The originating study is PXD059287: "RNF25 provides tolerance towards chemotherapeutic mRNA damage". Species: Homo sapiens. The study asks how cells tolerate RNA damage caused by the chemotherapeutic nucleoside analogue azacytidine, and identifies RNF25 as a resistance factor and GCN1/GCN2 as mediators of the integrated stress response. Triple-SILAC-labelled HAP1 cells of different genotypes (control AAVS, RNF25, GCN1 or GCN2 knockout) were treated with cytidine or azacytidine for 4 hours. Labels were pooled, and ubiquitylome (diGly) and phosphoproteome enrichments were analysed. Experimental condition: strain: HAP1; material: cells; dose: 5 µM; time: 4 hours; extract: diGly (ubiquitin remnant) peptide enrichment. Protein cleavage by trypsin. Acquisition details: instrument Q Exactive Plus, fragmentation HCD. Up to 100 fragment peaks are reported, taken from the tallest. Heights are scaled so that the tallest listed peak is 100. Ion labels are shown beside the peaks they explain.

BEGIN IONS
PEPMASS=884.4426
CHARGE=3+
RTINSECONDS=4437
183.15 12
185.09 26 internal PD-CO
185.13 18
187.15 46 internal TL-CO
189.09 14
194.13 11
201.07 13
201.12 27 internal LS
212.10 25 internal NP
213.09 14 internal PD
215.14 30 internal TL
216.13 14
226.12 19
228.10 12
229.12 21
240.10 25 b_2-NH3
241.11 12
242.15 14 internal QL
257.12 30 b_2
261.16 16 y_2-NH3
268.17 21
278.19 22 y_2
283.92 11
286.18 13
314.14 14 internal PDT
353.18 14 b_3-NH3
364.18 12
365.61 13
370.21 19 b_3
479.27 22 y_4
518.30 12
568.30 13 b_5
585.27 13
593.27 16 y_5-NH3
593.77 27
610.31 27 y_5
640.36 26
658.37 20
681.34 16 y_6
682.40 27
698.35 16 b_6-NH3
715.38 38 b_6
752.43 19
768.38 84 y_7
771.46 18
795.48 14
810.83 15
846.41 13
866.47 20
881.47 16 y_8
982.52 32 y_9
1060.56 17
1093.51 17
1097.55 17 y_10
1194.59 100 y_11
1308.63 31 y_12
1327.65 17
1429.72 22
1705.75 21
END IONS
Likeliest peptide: QQLPTFLQQMQNPDTLSAMSNPR[Label:13C(6)] [high, 99%]
Theoretical neutral mass: 2650.2939 Da
Precursor mass error: +4.6 ppm
Explained intensity: 58%
Backbone bonds with an ion: 14 of 22
Source protein: Ubiquilin-1 (UBQLN1, Q9UMX0)
Position in protein: 436-458
Observed mass: 2650.306 Da